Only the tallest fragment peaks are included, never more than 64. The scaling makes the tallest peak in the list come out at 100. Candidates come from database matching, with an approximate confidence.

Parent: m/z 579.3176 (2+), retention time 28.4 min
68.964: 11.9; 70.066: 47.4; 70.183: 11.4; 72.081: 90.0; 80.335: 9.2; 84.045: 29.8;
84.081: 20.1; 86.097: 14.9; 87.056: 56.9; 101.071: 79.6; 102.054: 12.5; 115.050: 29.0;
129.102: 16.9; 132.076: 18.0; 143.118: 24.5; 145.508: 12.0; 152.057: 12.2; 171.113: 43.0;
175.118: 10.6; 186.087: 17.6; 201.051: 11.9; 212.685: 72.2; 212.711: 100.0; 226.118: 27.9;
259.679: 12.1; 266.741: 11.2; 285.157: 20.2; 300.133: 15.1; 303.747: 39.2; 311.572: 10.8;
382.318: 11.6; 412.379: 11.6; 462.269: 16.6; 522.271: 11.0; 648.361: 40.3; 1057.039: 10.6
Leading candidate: VANPQSVTVSR - 0.99
Formula: C48H84N16O17
Error: +0.5 ppm
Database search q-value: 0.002
Fragment ions: y1 (175.118), y4 (462.269), y6 (648.361), b2 (171.113), b3 (285.157), a2 (143.118), imm. P (70.066), imm. V (72.081), imm. Q-NH3 (84.045), imm. N (87.056), imm. Q (101.071)

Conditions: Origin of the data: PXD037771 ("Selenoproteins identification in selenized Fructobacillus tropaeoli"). Sample origin: Fructobacillus tropaeoli. Experimental condition: strain: CRL 2034; material: cell-free extract; medium: MRSf; time: 24 h growth; extract: size-exclusion chromatography selenium peak fraction, trypsin digest. Enzyme used for proteolysis: trypsin. Recorded with HCD fragmentation (instrument: Q Exactive HF).